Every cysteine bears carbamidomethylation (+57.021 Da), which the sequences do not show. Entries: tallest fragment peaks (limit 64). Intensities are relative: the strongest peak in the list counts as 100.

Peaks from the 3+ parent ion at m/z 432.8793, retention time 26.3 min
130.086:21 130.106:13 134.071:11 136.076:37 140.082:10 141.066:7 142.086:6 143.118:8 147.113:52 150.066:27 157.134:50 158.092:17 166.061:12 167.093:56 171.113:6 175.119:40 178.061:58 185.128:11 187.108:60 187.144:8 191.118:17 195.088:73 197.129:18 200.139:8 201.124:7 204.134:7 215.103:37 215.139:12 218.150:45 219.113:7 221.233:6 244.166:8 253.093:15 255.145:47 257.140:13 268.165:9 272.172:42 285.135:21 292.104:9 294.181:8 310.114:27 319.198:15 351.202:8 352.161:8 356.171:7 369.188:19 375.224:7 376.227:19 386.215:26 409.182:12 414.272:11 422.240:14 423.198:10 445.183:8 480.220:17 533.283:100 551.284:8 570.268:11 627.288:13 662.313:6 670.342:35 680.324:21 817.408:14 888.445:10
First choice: GHDVAFHFNPR (prob. 99%)
PTMs: none
Monoisotopic mass: 1295.6160 Da
Error: +0.1 ppm
Bonds covered: 9 of 10
Labelled peaks:
mz,ion
143.12,int. VA-CO
158.09,y1-NH3
167.09,a2
171.11,int. VA
175.12,y1
187.11,int. DV-CO
191.12,int. AF-CO
195.09,b2
215.10,int. DV
219.11,int. AF
253.09,int. HD
255.15,y2-NH3
257.14,int. FH-CO
272.17,y2
285.14,int. FH
292.10,b3-H2O
310.11,b3
352.16,int. HDV
356.17,int. AFH
369.19,y3-NH3
386.22,y3
409.18,b4
423.20,int. HDVA
480.22,b5
533.28,y4
627.29,b6
670.34,y5
817.41,y6
888.45,y7

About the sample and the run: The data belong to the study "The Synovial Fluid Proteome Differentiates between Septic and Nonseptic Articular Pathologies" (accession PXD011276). The sample was prepared from Equus caballus. Experimental condition: material: synovial fluid; health: healthy; collection: post mortem, abattoir; extract: ProteoMiner low-abundance protein enrichment, on-bead tryptic digest. The protease used was trypsin. Mass spectrometer: Q Exactive.